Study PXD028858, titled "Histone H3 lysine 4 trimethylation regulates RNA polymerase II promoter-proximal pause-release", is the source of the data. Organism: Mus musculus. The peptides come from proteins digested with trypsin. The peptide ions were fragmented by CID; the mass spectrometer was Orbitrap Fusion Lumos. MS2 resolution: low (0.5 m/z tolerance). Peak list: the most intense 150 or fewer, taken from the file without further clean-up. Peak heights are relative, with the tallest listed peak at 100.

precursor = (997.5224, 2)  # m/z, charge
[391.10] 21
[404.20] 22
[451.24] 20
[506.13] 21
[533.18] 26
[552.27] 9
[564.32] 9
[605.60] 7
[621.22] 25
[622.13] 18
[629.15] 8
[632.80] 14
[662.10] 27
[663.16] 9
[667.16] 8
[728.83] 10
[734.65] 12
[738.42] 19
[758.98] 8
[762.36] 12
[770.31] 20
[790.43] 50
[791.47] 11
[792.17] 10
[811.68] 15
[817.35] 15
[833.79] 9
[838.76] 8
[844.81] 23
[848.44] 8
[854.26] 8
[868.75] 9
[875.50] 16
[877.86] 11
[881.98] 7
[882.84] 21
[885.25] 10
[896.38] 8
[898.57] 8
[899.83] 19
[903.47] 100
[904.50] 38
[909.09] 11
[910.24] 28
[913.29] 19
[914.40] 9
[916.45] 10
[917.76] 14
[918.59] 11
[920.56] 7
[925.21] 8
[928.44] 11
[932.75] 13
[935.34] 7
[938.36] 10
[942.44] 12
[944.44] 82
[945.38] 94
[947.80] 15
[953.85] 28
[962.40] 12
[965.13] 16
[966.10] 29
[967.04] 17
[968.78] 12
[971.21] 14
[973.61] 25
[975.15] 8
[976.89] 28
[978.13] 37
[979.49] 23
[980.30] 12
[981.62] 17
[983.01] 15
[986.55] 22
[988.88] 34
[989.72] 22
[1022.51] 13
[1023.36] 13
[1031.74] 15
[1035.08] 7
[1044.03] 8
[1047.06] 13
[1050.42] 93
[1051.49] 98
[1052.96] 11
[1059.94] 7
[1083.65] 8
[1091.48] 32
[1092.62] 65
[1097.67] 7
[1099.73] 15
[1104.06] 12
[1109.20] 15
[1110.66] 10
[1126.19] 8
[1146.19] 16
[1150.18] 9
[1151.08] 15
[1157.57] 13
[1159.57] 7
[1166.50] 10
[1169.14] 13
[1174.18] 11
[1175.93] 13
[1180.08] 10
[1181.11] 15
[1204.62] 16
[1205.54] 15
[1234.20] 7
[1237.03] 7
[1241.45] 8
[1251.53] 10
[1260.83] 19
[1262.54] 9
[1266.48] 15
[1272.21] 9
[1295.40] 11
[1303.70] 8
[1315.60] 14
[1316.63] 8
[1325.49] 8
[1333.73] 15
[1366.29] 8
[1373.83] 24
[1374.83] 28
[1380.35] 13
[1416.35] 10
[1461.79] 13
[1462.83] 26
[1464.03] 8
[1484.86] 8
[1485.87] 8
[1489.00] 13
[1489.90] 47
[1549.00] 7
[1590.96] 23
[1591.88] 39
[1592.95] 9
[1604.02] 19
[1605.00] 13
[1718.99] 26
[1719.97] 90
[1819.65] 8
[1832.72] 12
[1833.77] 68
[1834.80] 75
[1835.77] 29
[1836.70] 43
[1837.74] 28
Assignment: [TMTpro]-VEEQLFPLIDDDTR
Assignment confidence: almost certain, 99%
PTMs: a TMTpro tag on the N-terminus
Error: -1.3 ppm
Intensity explained: 24%
Cleavages seen: 8 of 13
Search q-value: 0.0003
Protein match: RNA polymerase II subunit A C-terminal domain phosphatase (Ctdp1, Q7TSG2)
Protein positions: 711-724
Measured neutral mass: 1993.030 Da
What each peak is: 391.10 -> y3 +DTR, 506.13 -> y4 +D, 621.22 -> y5 +D, 944.44 -> y8 +PLI, 1091.48 -> y9 +F, 1204.62 -> y10 +L, 1461.79 -> y12 +EQ, 404.20 -> b1 +[TMTpro]-V, 533.18 -> b2 +E, 790.43 -> b4 +EQ, 903.47 -> b5 +L, 1050.42 -> b6 +F, 1373.83 -> b9 +PLI, 1315.60 -> y11-NH3, 762.36 -> a4, 875.50 -> a5, 1022.51 -> a6, 988.88 -> precursor-H2O^2+, 791.47 -> b4 13C, 904.50 -> b5 13C, 1205.54 -> y10 13C, 1316.63 -> y11-NH3 13C